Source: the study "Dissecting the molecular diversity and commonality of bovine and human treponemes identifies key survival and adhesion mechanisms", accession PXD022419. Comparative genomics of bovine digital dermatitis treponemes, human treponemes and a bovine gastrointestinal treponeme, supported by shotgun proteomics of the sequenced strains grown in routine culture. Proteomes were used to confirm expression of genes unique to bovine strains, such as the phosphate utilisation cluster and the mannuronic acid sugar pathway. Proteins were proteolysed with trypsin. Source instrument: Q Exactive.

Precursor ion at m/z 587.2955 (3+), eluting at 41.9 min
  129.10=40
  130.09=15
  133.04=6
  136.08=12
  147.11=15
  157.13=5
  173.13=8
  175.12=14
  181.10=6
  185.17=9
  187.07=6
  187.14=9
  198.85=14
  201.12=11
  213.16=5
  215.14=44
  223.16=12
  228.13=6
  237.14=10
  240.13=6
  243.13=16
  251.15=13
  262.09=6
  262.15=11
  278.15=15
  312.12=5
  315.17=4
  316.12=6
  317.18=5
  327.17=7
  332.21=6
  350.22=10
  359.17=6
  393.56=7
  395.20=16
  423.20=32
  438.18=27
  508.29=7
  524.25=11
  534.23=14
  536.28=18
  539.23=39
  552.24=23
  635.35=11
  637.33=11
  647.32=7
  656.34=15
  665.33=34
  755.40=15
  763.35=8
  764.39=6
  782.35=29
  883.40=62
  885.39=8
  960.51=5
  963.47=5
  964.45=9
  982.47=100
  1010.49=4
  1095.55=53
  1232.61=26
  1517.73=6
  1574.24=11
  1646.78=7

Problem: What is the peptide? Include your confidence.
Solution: IEGEVHIVTGSVTC[+57.0215]MK - near certain

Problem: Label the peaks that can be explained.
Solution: 982.47 y9+, 883.40 y8+, 1095.55 y10+, 215.14 a2+, 129.10 y1-H2O+, 539.23 y4+, 665.33 b6+, 423.20 int GEVH, 782.35 y7+, 438.18 y3+, 1232.61 y11+, 243.13 b2+, 147.11 y1+, 278.15 y2+, 130.09 y1-NH3+, 251.15 int HI, 223.16 int HI-CO, 637.33 a6+, 201.12 int VT, 350.22 int VHI, 237.14 int VH, 185.17 int IV-CO, 964.45 y9-H2O+, 173.13 int VT-CO, 647.32 b6-H2O+, 1646.78 y15+, 262.09 int TC[+57.0215], 133.04 imm C(cam), 187.07 int EG, 316.12 int EGE, 960.51 b9-H2O+, 213.16 int IV

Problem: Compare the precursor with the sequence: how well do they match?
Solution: Expected m/z 587.2954; deviation +0.1 ppm.

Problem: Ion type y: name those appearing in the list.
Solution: y1, y2, y3, y4, y7, y8, y9, y10, y11 and y15.

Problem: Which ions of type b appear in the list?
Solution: b2 and b6.